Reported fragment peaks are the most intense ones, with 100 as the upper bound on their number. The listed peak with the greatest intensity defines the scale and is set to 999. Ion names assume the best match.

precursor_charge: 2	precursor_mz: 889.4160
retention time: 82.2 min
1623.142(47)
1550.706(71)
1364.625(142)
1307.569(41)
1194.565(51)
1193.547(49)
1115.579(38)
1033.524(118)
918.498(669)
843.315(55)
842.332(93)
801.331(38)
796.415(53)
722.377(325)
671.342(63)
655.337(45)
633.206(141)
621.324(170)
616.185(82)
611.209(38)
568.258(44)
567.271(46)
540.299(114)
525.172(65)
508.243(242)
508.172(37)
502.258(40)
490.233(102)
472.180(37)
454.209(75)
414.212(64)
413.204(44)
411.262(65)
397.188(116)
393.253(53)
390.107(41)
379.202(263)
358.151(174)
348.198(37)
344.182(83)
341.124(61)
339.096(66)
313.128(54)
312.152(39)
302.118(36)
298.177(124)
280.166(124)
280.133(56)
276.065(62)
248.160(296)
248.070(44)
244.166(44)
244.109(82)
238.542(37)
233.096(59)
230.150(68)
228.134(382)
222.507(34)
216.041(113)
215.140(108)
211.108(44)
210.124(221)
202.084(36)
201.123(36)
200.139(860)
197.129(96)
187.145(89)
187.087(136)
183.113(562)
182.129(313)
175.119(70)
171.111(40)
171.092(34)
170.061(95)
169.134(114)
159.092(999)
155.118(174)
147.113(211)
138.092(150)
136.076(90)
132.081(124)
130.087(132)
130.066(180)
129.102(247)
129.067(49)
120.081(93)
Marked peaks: 129.10 (y1-H2O), 130.09 (y1-NH3), 147.11 (y1), 159.09 (imm. W), 169.13 (PV-CO internal), 183.11 (VT-H2O internal), 187.15 (TL-CO internal), 197.13 (PV internal), 200.14 (a2), 201.12 (VT internal), 210.12 (b2-H2O), 211.11 (b2-NH3), 215.14 (TL internal), 228.13 (b2), 230.15 (y2-H2O), 233.10 (MT internal), 244.11 (WG internal), 248.07 (C(+57.02)D-CO internal), 248.16 (y2), 276.07 (C(+57.02)D internal), 280.17 (PVT-H2O internal), 298.18 (PVT internal), 344.18 (TLE internal), 358.15 (WGN internal), 379.20 (y3), 390.11 (NC(+57.02)D internal), 397.19 (b3-NH3), 411.26 (PVTL internal), 413.20 (DPVT internal), 414.21 (b3), 454.21 (b4-NH3), 490.23 (y4-H2O), 508.24 (y4), 540.30 (PVTLE internal), 567.27 (b5-H2O), 568.26 (b5-NH3), 621.32 (y5), 671.34 (PVTLEM internal), 722.38 (y6), 842.33 (b7-H2O), 843.32 (b7-NH3), 918.50 (y8), 1033.52 (y9), 1193.55 (y10), 1364.63 (y12), 1550.71 (y13)
Best match: QVWGNC(+57.02)DPVTLEMTK
Reliability: 99%
PTMs: carbamidomethylation on C6
Elemental formula: C76H120N20O25S2
Calculated mass: 1776.8175 Da
Matched intensity: 73%
Protein: Nephrocystin 3-like N-terminal domain-containing protein (KXV57_000471, A0A9P8N8D5)
Protein positions: 1801-1815
Organism: Aspergillus fumigatus
Observed mass: 1776.817 Da

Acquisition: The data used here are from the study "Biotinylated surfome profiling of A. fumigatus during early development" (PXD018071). Organism: Aspergillus fumigatus CEA10. Sample conditions: strain: CEA10; extract: SDS buffer extract. The enzyme used for digestion was trypsin. The instrument in this experiment was Q Exactive HF.